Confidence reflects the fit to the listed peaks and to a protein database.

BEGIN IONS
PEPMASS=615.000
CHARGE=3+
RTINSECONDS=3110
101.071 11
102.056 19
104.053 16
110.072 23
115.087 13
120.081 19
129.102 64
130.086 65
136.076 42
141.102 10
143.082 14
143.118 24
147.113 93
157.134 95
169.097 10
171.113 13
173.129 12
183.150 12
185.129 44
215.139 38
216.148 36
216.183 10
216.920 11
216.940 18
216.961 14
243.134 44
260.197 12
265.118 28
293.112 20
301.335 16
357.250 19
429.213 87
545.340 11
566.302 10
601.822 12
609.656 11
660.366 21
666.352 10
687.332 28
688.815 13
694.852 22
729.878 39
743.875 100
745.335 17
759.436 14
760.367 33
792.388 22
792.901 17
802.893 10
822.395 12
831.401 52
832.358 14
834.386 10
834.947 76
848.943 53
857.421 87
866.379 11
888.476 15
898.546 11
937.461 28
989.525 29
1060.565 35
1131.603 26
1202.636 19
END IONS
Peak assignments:
* 147.113 = y1 +K
* 260.197 = y2 +I
* 357.250 = y3 +P
* 898.546 = y9
* 143.082 = b2 +AA
* 745.335 = b7
* 832.358 = b8 +S
* 687.332 = b14++
* 743.875 = b15++ +I
* 848.943 = b17++ +PI
* 129.102 = y1-H2O
* 130.086 = y1-NH3
* 115.087 = a2
* 102.056 = E immonium
Candidates:
#1 AAECRVDSIGSGRAIPIK: 90%
PTMs: none
Molecular formula: C77H135N25O25S
Organism: Mus musculus
Observed mass: 1841.978 Da

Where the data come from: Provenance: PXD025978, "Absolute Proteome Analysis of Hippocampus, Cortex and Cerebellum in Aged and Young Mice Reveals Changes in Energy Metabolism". The sample comes from Mus musculus. Sample conditions: strain: C57BL/10J; extract: SDS lysate, MED FASP LysC and trypsin digest. The proteins were cleaved with trypsin. Acquisition details: instrument Q Exactive HF, fragmentation HCD.